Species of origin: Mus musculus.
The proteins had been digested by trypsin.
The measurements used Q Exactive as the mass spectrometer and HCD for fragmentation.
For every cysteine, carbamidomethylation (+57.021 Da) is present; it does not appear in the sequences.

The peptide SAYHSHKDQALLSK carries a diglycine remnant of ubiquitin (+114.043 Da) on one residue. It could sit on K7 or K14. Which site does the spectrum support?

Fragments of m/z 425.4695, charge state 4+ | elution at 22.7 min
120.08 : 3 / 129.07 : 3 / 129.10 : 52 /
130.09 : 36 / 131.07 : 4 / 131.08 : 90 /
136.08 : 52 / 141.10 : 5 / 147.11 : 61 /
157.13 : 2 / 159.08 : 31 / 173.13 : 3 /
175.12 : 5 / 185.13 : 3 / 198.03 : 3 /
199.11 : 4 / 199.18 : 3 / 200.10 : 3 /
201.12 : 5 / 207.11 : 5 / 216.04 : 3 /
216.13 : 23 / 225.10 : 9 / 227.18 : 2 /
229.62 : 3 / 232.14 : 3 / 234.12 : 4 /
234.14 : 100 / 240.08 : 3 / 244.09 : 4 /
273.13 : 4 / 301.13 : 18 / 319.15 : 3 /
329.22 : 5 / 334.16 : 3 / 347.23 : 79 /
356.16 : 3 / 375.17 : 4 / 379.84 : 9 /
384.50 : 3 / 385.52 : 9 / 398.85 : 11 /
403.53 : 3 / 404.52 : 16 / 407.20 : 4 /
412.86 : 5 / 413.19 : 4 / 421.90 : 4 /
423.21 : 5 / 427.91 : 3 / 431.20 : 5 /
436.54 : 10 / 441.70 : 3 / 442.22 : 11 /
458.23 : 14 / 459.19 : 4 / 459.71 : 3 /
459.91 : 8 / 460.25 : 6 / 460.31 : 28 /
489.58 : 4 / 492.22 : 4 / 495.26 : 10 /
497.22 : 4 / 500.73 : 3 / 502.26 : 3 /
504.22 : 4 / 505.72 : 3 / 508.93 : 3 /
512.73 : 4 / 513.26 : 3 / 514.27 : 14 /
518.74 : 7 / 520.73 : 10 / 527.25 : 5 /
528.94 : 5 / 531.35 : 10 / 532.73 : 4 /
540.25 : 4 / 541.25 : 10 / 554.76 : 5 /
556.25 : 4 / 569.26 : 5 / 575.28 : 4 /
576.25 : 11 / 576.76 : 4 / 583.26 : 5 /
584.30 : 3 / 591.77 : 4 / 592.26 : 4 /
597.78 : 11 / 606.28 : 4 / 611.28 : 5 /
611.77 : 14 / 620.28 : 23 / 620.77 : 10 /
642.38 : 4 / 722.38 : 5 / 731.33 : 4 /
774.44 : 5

Localized to K7: SAYHSHK(+114.04)DQALLSK. Modification at K7 explains y1 at 147.11, y2 at 234.14 and y3 at 347.23; modification at K14 does not.

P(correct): 0.99
Fragment assignments: [(147.11, "y1"), (234.14, "y2"), (347.23, "y3"), (460.31, "y4"), (531.35, "y5"), (774.44, "y7"), (459.91, "y11+++"), (514.27, "y12+++"), (159.08, "b2"), (459.19, "b4"), (520.73, "b8++"), (620.28, "b10++"), (129.10, "y1-H2O"), (130.09, "y1-NH3"), (216.13, "y2-H2O"), (329.22, "y3-H2O"), (642.38, "y6-NH3"), (576.25, "b9-NH3++"), (611.77, "b10-NH3++"), (131.08, "a2"), (431.20, "a4"), (157.13, "int. AL-CO"), (173.13, "int. LS-CO"), (185.13, "int. AL"), (199.18, "int. LL-CO"), (200.10, "int. QA"), (201.12, "int. LS"), (225.10, "int. HS"), (227.18, "int. LL"), (244.09, "int. DQ"), (273.13, "int. YH-CO"), (301.13, "int. YH"), (136.08, "imm(Y)")]